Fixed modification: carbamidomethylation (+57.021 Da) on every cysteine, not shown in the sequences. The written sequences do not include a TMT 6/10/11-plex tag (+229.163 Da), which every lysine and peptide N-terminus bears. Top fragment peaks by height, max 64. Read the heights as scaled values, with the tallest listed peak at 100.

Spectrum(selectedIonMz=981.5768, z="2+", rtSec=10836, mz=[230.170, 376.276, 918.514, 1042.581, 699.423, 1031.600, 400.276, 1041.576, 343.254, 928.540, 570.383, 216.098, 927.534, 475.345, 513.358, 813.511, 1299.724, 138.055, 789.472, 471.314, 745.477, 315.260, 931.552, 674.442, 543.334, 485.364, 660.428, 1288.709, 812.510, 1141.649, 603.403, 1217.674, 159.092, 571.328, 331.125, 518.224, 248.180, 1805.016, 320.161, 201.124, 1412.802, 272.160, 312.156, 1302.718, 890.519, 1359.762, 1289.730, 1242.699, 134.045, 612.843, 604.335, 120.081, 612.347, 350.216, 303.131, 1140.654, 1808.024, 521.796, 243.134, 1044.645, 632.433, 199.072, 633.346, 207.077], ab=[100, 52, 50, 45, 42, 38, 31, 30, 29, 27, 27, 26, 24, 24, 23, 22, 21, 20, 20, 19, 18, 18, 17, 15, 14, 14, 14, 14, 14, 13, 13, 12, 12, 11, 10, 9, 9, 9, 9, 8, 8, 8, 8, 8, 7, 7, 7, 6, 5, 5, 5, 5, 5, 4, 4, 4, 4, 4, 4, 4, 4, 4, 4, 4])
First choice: LGLFEELWAAQVK [0.99]
Modified residues: only the fixed ones; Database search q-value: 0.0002; Source protein: Threonine--tRNA ligase, mitochondrial (TARS2, Q9BW92); Species: Homo sapiens; Neutral mass: 1961.139 Da; Order taken from the database: none
Annotation: 120.08 imm(F), 159.09 imm(W), 230.17 cleaved tag, 243.13 internal-EL, 315.26 a1, 343.25 b1, 376.28 y1, 400.28 b2, 475.35 y2, 485.36 a3, 513.36 b3, 603.40 y3, 632.43 a4, 660.43 b4, 674.44 y4, 745.48 y5, 789.47 b5, 890.52 a6, 918.51 b6, 931.55 y6, 1031.60 b7, 1044.65 y7, 1217.67 b8, 1288.71 b9, 1302.72 y9, 1359.76 b10

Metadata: The sample material stems from Homo sapiens. Experimental condition: material: lung tissue; clinical group: never-smoker lung adenocarcinoma without EGFR or ALK alteration; extract: tryptic peptides, high-pH reversed-phase fraction, global proteome; fraction: 24. Protease: trypsin. Note that the data were acquired on Q Exactive with HCD fragmentation.